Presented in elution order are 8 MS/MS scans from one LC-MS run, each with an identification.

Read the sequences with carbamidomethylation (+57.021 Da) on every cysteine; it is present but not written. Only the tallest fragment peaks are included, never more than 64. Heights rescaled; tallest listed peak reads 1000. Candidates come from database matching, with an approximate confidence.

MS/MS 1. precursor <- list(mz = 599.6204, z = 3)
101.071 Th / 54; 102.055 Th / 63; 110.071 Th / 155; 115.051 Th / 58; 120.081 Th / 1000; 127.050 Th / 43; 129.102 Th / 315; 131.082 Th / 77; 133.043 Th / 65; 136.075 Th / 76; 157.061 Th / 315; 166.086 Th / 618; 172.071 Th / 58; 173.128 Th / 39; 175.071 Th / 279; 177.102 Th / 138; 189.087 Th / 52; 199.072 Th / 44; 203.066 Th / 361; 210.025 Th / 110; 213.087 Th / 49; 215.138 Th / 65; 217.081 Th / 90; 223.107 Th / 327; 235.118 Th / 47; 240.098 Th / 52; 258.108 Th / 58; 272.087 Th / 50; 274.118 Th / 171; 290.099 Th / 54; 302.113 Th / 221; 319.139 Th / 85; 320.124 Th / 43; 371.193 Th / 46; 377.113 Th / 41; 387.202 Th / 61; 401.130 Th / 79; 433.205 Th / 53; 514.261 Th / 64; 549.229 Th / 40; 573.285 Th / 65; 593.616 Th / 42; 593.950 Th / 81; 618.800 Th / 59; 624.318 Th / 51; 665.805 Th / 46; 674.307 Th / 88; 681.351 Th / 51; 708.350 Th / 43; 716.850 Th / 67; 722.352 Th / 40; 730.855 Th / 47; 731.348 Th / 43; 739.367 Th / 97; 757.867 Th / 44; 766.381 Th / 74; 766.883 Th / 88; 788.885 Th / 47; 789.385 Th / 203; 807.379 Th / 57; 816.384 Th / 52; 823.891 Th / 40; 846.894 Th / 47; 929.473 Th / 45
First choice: SDSECAKKALEQLNGF
How sure: 0.90
Assignments:
166.09: y1
223.11: y2
203.07: b2
290.10: b3
674.31: b12^2+
730.86: b13^2+
816.38: b15^2+
319.14: y3-H2O
320.12: y3-NH3
433.21: y4-NH3
681.35: y12-NH3^2+
788.89: y14-H2O^2+
789.39: y14-NH3^2+
846.89: y15-NH3^2+
272.09: b3-H2O
401.13: b4-H2O
665.81: b12-NH3^2+
807.38: b15-H2O^2+
175.07: a2
593.62: precursor-H2O^3+
593.95: precursor-NH3^3+
172.07: internal-NG
189.09: internal-SE-CO
199.07: internal-SE-H2O
217.08: internal-SE
240.10: internal-EQ-H2O
258.11: internal-EQ
371.19: internal-LEQ
377.11: internal-SEC
101.07: imm(Q)
102.06: imm(E)
120.08: imm(F)
133.04: imm(C(cam))

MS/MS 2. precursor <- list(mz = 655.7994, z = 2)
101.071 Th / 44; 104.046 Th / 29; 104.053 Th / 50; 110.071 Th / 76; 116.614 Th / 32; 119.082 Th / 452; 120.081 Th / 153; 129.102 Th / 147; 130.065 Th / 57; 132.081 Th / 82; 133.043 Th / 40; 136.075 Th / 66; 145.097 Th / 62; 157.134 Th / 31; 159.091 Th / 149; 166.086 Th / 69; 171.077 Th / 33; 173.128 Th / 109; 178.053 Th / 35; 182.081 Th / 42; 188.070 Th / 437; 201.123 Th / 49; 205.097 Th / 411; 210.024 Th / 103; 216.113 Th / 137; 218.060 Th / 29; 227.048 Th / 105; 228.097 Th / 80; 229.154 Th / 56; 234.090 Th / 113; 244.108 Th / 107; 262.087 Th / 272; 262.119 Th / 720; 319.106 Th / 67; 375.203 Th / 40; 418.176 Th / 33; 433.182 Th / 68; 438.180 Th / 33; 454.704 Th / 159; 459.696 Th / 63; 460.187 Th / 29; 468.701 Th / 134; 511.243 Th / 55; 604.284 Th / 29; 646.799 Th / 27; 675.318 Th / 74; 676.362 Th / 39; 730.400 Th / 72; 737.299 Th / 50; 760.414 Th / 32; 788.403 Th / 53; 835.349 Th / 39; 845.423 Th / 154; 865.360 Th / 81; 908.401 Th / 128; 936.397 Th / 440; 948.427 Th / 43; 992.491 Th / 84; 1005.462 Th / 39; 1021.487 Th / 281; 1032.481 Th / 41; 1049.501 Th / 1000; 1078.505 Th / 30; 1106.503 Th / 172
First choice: TCGFDRQAIGW
How sure: 0.99
Assignments:
205.10: y1
262.12: y2
375.20: y3
730.40: y6
845.42: y7
992.49: y8
262.09: b2
319.11: b3
737.30: b6
865.36: b7
433.18: b7^2+
936.40: b8
468.70: b8^2+
1106.50: b10
244.11: y2-H2O
1032.48: y9-NH3
459.70: b8-H2O^2+
460.19: b8-NH3^2+
234.09: a2
908.40: a8
1078.51: a10
646.80: precursor-H2O^2+
218.06: internal-CG
101.07: imm(Q)
120.08: imm(F)
133.04: imm(C(cam))
159.09: imm(W)

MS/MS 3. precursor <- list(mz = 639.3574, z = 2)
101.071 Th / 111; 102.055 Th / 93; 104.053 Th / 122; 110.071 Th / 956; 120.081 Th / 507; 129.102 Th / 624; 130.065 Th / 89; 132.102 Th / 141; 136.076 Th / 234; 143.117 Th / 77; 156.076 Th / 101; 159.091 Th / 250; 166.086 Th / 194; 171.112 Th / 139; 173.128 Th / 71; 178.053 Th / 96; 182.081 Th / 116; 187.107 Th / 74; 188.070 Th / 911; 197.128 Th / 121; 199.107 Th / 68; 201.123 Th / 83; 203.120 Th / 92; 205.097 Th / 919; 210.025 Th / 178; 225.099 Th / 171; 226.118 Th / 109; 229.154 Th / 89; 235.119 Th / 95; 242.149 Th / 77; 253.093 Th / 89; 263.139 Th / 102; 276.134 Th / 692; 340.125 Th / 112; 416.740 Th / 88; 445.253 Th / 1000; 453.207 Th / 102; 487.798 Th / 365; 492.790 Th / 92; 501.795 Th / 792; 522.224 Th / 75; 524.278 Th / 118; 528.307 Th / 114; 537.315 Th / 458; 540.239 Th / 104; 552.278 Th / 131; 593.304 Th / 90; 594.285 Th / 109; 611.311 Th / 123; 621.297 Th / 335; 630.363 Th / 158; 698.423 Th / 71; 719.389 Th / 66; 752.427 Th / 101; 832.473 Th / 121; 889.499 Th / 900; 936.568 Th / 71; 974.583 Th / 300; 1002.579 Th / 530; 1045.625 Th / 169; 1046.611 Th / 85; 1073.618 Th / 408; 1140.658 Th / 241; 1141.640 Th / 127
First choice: HPRIASGLGLAW
How sure: 0.99
Assignments:
205.10: y1
276.13: y2
1140.66: y11
235.12: b2
719.39: b7
832.47: b8
416.74: b8^2+
889.50: b9
445.25: b9^2+
1002.58: b10
501.80: b10^2+
1073.62: b11
537.32: b11^2+
492.79: b10-H2O^2+
528.31: b11-H2O^2+
974.58: a10
1045.63: a11
143.12: internal-GL-CO
171.11: internal-GL
242.15: internal-GLA
110.07: imm(H)
159.09: imm(W)

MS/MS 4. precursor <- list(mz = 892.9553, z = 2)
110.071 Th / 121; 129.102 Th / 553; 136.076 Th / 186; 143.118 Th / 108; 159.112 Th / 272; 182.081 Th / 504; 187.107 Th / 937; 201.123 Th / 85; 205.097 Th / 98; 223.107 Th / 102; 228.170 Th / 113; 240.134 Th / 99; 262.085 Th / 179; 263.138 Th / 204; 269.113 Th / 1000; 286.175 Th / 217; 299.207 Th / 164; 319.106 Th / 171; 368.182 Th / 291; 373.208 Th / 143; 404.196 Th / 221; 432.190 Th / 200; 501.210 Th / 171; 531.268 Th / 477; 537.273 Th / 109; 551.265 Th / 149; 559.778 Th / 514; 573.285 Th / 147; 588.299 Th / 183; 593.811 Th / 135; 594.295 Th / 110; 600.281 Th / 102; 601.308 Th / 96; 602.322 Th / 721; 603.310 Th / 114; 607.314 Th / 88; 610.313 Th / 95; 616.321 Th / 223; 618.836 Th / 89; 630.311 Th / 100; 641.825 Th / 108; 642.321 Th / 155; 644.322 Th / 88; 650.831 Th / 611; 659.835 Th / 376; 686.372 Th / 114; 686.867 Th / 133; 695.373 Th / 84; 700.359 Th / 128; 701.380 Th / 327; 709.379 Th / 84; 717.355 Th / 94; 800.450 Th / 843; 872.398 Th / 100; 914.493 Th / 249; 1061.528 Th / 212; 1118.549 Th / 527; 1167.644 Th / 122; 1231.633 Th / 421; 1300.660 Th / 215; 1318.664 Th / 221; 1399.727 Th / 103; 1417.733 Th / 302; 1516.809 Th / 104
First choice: KVASSDLVNM[+15.9949]GISVVSY
How sure: 0.99
Assignments:
182.08: y1
269.11: y2
368.18: y3
228.17: b2
299.21: b3
588.30: b6
701.38: b7
800.45: b8
914.49: b9
1061.53: b10
531.27: b10^2+
1118.55: b11
559.78: b11^2+
1231.63: b12
616.32: b12^2+
1318.66: b13
659.84: b13^2+
1417.73: b14
1516.81: b15
551.27: b11-NH3^2+
607.31: b12-H2O^2+
1300.66: b13-H2O
650.83: b13-H2O^2+
1399.73: b14-H2O
700.36: b14-H2O^2+
159.11: internal-SV-CO
187.11: internal-SV
201.12: internal-IS
262.09: internal-NM[+15.9949]
286.18: internal-SVV
319.11: internal-NM[+15.9949]G
373.21: internal-SVVS
432.19: internal-NM[+15.9949]GI
136.08: imm(Y)

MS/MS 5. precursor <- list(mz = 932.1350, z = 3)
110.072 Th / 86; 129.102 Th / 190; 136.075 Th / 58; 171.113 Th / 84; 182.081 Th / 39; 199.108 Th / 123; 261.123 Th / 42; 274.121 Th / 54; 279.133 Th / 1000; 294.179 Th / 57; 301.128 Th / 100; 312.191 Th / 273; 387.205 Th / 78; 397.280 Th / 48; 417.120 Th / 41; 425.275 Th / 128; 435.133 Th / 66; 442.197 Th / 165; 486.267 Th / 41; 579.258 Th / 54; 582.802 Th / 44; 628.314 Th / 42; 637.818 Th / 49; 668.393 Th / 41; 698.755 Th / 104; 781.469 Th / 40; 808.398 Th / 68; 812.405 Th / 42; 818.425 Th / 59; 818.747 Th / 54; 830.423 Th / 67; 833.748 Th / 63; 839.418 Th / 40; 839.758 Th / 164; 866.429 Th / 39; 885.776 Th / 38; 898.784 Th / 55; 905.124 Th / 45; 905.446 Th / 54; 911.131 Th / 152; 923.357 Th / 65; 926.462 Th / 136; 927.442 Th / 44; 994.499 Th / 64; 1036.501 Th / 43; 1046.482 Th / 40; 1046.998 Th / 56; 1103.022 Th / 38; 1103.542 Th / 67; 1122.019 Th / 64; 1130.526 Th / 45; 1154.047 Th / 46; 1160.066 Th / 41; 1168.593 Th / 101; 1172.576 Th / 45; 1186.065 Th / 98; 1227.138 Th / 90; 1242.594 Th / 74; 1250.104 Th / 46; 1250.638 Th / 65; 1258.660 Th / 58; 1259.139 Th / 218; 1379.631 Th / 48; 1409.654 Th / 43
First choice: TPIIKDIM[+15.9949]EDTIEDKLDTKHYPY
How sure: 0.99
Assignments:
182.08: y1
279.13: y2
442.20: y3
579.26: y4
808.40: y6
1036.50: y8
582.80: y9^2+
199.11: b2
312.19: b3
425.28: b4
668.39: b6
781.47: b7
1172.58: b10
261.12: y2-H2O
294.18: b3-H2O
628.31: b11-H2O^2+
1168.59: b20-NH3^2+
1250.10: b21-NH3^2+
171.11: a2
397.28: a4
926.46: precursor-NH3^3+
301.13: internal-HY
110.07: imm(H)
136.08: imm(Y)

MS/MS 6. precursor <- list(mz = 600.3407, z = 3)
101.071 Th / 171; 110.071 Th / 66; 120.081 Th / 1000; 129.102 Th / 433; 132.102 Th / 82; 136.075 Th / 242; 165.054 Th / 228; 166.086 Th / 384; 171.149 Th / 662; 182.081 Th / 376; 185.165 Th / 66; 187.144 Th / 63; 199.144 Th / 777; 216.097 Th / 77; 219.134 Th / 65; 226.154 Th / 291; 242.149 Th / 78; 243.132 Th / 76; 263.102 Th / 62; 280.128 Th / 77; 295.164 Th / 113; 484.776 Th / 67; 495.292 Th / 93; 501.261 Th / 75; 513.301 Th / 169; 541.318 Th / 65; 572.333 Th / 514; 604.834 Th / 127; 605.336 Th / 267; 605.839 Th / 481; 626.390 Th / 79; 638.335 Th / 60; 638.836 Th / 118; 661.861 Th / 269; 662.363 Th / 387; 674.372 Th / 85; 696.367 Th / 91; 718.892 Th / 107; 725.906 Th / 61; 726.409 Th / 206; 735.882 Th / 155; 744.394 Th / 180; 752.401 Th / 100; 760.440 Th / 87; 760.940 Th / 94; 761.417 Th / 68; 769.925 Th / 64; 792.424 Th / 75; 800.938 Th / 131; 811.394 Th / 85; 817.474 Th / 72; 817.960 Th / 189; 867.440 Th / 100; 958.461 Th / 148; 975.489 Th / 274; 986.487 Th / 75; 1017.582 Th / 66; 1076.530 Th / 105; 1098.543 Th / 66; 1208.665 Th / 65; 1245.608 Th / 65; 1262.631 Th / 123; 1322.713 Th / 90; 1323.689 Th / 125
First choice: VVIPKSVTPERIAENF
How sure: 0.90
Assignments:
166.09: y1
280.13: y2
975.49: y8
1076.53: y9
1262.63: y11
744.39: y13^2+
800.94: y14^2+
199.14: b2
760.44: b14^2+
817.47: b15^2+
263.10: y2-NH3
958.46: y8-NH3
1245.61: y11-NH3
735.88: y13-NH3^2+
792.42: y14-NH3^2+
171.15: a2
513.30: internal-PKSVT
696.37: internal-PERIAE
120.08: imm(F)
760.94: b14^2+ isotope

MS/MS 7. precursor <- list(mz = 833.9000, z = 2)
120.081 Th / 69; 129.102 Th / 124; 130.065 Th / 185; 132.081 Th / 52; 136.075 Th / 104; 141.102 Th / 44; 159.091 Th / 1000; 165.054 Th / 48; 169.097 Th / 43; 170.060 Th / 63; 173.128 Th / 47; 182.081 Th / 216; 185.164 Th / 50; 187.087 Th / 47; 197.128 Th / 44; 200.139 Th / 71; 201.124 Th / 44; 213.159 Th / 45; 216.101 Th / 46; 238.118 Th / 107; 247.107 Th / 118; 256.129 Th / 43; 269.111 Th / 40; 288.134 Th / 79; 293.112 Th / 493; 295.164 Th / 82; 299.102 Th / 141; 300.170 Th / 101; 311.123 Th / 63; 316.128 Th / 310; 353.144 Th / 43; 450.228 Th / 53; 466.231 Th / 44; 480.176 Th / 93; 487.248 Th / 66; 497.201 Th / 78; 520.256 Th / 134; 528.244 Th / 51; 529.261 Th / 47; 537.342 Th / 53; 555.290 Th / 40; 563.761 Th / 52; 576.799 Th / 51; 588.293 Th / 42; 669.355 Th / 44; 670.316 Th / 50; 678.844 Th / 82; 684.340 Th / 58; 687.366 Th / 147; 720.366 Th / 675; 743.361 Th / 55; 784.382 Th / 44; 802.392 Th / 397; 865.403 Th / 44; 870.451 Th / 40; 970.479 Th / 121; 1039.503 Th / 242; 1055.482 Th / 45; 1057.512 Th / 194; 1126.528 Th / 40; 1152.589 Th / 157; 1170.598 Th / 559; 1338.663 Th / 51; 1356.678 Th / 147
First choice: KASAETVDPASLWEY
How sure: 0.99
Assignments:
182.08: y1
311.12: y2
497.20: y3
865.40: y7
200.14: b2
487.25: b5
588.29: b6
687.37: b7
802.39: b8
450.23: b9^2+
970.48: b10
1057.51: b11
529.26: b11^2+
1170.60: b12
1356.68: b13
678.84: b13^2+
743.36: b14^2+
293.11: y2-H2O
669.36: b7-H2O
784.38: b8-H2O
1039.50: b11-H2O
520.26: b11-H2O^2+
1152.59: b12-H2O
576.80: b12-H2O^2+
1338.66: b13-H2O
141.10: internal-PA-CO
169.10: internal-PA
173.13: internal-TV-CO
201.12: internal-TV
238.12: internal-PAS-H2O
256.13: internal-PAS
288.13: internal-WE-CO
300.17: internal-LW
316.13: internal-WE
555.29: internal-PASLW
136.08: imm(Y)
159.09: imm(W)

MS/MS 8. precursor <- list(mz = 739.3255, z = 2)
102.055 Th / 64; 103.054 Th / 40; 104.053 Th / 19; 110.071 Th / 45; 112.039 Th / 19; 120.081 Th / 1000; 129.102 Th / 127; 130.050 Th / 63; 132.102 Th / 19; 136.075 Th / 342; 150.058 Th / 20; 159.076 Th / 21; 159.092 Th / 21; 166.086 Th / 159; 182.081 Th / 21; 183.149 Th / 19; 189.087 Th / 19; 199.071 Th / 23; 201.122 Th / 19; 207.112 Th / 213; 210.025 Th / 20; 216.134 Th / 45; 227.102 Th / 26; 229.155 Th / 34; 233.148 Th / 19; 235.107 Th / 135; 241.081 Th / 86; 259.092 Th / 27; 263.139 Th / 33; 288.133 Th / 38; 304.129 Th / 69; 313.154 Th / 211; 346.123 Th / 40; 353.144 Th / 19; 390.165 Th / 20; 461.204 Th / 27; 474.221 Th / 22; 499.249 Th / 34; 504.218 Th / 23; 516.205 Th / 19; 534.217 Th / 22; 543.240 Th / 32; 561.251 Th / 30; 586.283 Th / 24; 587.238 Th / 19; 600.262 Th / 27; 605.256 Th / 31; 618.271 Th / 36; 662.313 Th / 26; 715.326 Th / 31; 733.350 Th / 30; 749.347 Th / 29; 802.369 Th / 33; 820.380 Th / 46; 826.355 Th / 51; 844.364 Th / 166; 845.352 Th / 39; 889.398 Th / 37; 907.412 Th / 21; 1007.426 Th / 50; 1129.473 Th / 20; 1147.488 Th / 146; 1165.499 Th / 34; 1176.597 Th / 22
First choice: [+42.0106]-SESKSGPEYASFF
How sure: 0.99
Assignments:
166.09: y1
313.15: y2
130.05: b1
259.09: b2
346.12: b3
474.22: b4
561.25: b5
618.27: b6
715.33: b7
844.36: b8
1007.43: b9
504.22: b9^2+
1165.50: b11
241.08: b2-H2O
543.24: b5-H2O
600.26: b6-H2O
826.36: b8-H2O
1147.49: b11-H2O
102.06: a1
159.08: internal-AS
207.11: internal-YA-CO
216.13: internal-SK
227.10: internal-PE
235.11: internal-YA
390.17: internal-PEY
461.20: internal-PEYA
120.08: imm(F)
136.08: imm(Y)

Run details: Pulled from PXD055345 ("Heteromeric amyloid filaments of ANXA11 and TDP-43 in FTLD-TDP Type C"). Derived from Homo sapiens. Experimental condition: material: prefrontal cortex, sarkosyl-insoluble filament extract; clinical group: FTLD-TDP type C; extract: sarkosyl-insoluble, chymotrypsin digest; fraction: 4. Peptides were produced with chymotrypsin as the protease. Spectra were acquired by HCD fragmentation; the instrument was Q Exactive Plus.